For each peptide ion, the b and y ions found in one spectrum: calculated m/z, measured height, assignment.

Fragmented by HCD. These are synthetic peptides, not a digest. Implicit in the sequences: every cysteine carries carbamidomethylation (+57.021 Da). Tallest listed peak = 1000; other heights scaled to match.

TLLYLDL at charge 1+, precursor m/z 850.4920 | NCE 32
132.102 [20] <y1>
215.139 [1000] <b2>
247.129 [120] <y2>
328.223 [900] <b3>
491.286 [210] <b4>
523.276 [30] <y4>
604.370 [30] <b5>
636.360 [20] <y5>
719.397 [30] <b6>

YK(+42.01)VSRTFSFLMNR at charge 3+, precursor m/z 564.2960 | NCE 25
289.162 [20] <y2>
334.176 [230] <b2>
338.692 [10] <b5 2+>
340.681 [20] <y5 2+>
389.216 [40] <b6 2+>
420.202 [110] <y3>
433.245 [40] <b3>
462.751 [50] <b7 2+>
506.267 [50] <b8 2+>
533.286 [110] <y4>
579.801 [20] <b9 2+>
586.306 [10] <y9 2+>
629.822 [240] <y10 2+>
679.356 [1000] <y11 2+>
680.355 [220] <y5>
764.409 [190] <y12 2+>
767.387 [120] <y6>
777.425 [20] <b6>
914.455 [10] <y7>
924.494 [20] <b7>
1011.526 [30] <b8>
1158.594 [30] <b9>

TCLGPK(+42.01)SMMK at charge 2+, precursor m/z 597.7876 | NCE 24
147.113 [90] <y1>
262.086 [680] <b2>
278.153 [40] <y2>
375.170 [200] <b3>
382.196 [20] <y6 2+>
410.706 [20] <y7 2+>
432.191 [90] <b4>
467.248 [130] <y8 2+>
496.226 [70] <y4>
547.264 [150] <y9 2+>
699.349 [20] <b6>
763.384 [350] <y6>
820.406 [1000] <y7>
933.490 [900] <y8>
1093.520 [20] <y9>

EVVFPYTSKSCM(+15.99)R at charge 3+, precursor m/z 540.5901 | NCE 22
229.118 [50] <b2>
328.187 [20] <b3>
443.199 [20] <y7 2+>
524.731 [20] <y8 2+>
573.258 [1000] <y9 2+>
646.792 [380] <y10 2+>
696.326 [310] <y11 2+>
697.312 [20] <y5>
745.860 [10] <y12 2+>

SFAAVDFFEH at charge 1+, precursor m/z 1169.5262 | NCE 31
156.077 [1000] <y1>
235.108 [250] <b2>
285.119 [430] <y2>
306.145 [860] <b3>
377.182 [750] <b4>
432.188 [600] <y3>
476.250 [150] <b5>
579.256 [550] <y4>
591.277 [290] <b6>
694.283 [540] <y5>
793.352 [220] <y6>
864.389 [150] <y7>

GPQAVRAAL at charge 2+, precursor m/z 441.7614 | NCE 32
132.102 [120] <y1>
155.081 [240] <b2>
203.139 [290] <y2>
283.140 [80] <b3>
305.177 [20] <b6 2+>
340.696 [20] <b7 2+>
354.177 [60] <b4>
413.251 [210] <y8 2+>
430.277 [150] <y4>
529.346 [340] <y5>
600.383 [1000] <y6>
609.347 [30] <b6>
680.384 [30] <b7>
728.441 [690] <y7>
751.421 [50] <b8>

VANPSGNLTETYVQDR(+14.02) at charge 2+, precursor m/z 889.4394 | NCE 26
171.113 [40] <b2>
189.135 [40] <y1>
285.156 [80] <b3>
304.162 [10] <y2>
432.220 [50] <y3>
469.241 [40] <b5>
526.262 [10] <b6>
531.289 [60] <y4>
640.305 [30] <b7>
694.352 [60] <y5>
747.365 [1000] <y13 2+>
753.389 [50] <b8>
795.400 [140] <y6>
804.387 [320] <y14 2+>
924.442 [120] <y7>
983.479 [10] <b10>
1025.490 [260] <y8>
1084.527 [10] <b11>
1138.574 [110] <y9>
1252.617 [60] <y10>
1309.638 [110] <y11>
1396.670 [50] <y12>
1493.723 [140] <y13>

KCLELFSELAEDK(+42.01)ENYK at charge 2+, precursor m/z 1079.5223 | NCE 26
289.133 [140] <b2>
310.176 [80] <y2>
402.217 [90] <b3>
424.219 [150] <y3>
531.260 [140] <b4>
644.344 [380] <b5>
723.367 [450] <y5>
791.412 [600] <b6>
838.394 [310] <y6>
878.444 [130] <b7>
967.437 [320] <y7>
1006.469 [280] <b16 2+>
1007.487 [310] <b8>
1038.474 [670] <y8>
1120.571 [410] <b9>
1151.558 [580] <y9>
1191.608 [260] <b10>
1280.600 [260] <y10>
1320.650 [150] <b11>
1367.633 [1000] <y11>
1435.677 [280] <b12>
1514.701 [880] <y12>
1627.785 [350] <y13>
1734.825 [90] <b14>
1869.912 [110] <y15>

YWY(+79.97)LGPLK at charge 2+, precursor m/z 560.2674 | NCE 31
147.113 [120] <y1>
350.150 [110] <b2>
357.250 [90] <y3>
414.271 [210] <y4>
478.736 [90] <y7 2+>
527.355 [210] <y5>
593.180 [70] <b3>
770.385 [1000] <y6>
956.464 [460] <y7>

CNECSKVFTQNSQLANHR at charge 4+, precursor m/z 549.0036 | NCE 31
175.119 [318] <y1>
213.614 [45] <y3 2+>
249.133 [45] <y4 2+>
275.081 [182] <b2>
305.675 [114] <y5 2+>
312.178 [114] <y2>
404.123 [136] <b3>
413.220 [136] <y7 2+>
426.221 [386] <y3>
470.241 [136] <y8 2+>
497.258 [1000] <y4>
513.213 [45] <b8 2+>
534.271 [114] <y9 2+>
584.794 [227] <y10 2+>
597.297 [45] <y15 3+>
610.342 [841] <y5>
627.766 [114] <b10 2+>
640.311 [68] <y16 3+>
658.329 [250] <y11 2+>
678.325 [45] <y17 3+>
684.787 [45] <b11 2+>
707.863 [136] <y12 2+>
728.303 [68] <b12 2+>
738.401 [341] <y6>
825.433 [227] <y7>
939.476 [159] <y8>
1025.418 [45] <b8>

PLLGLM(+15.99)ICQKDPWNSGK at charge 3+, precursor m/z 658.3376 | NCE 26
147.113 [10] <y1>
204.134 [20] <y2>
211.144 [430] <b2>
291.166 [40] <y3>
324.228 [100] <b3>
381.250 [30] <b4>
405.209 [30] <y4>
494.334 [20] <b5>
610.280 [30] <y10 2+>
641.369 [30] <b6>
643.336 [130] <b11 2+>
666.822 [30] <y11 2+>
688.341 [310] <y6>
740.340 [70] <y12 2+>
754.453 [30] <b7>
796.882 [60] <y13 2+>
803.368 [60] <y7>
825.392 [500] <y14 2+>
841.923 [20] <b14 2+>
881.934 [1000] <y15 2+>
914.484 [20] <b8>
931.463 [40] <y8>
938.476 [250] <y16 2+>
1059.522 [10] <y9>
1219.552 [20] <y10>

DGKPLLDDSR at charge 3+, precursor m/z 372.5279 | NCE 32
173.056 [30] <b2>
175.119 [120] <y1>
262.151 [1000] <y2>
301.151 [50] <b3>
377.178 [260] <y3>
398.203 [40] <b4>
408.217 [40] <y7 2+>
492.205 [470] <y4>
511.287 [270] <b5>
605.289 [120] <y5>
624.372 [20] <b6>
718.373 [30] <y6>
815.426 [70] <y7>